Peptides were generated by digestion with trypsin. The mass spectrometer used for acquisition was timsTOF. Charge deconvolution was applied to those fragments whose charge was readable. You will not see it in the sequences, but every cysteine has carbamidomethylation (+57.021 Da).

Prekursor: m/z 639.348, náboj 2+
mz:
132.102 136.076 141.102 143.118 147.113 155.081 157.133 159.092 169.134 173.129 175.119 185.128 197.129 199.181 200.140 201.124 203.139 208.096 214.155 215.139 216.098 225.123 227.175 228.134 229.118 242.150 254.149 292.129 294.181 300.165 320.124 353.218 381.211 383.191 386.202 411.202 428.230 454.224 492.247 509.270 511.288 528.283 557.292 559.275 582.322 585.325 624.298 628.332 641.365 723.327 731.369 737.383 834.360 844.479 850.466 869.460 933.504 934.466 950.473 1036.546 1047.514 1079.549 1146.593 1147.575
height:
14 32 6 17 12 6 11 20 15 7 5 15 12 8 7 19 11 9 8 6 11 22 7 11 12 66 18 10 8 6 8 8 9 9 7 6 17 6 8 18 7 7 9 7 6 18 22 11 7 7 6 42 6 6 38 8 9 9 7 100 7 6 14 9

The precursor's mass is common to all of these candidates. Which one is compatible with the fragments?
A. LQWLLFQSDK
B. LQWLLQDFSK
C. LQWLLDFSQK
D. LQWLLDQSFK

Answer: D (LQWLLDQSFK). Count of matched b and y ions: 7 for A, 8 for B, 8 for C and 10 for D.

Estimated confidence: 0.99
Peak assignments:
| m/z | ion |
|---|---|
| 147.113 | y1 |
| 159.092 | imm. W |
| 199.181 | int. LL-CO |
| 201.124 | int. LD-CO |
| 214.155 | a2 |
| 216.098 | int. QS |
| 225.123 | b2-NH3 |
| 227.175 | int. LL |
| 229.118 | int. LD |
| 242.150 | b2 |
| 294.181 | y2 |
| 381.211 | y3 |
| 411.202 | b3-NH3 |
| 428.230 | b3 |
| 492.247 | y4-NH3 |
| 509.270 | y4 |
| 528.283 | int. WLLD |
| 624.298 | y5 |
| 737.383 | y6 |
| 850.466 | y7 |
| 1036.546 | y8 |
| 1146.593 | y9-H2O |
| 1147.575 | y9-NH3 |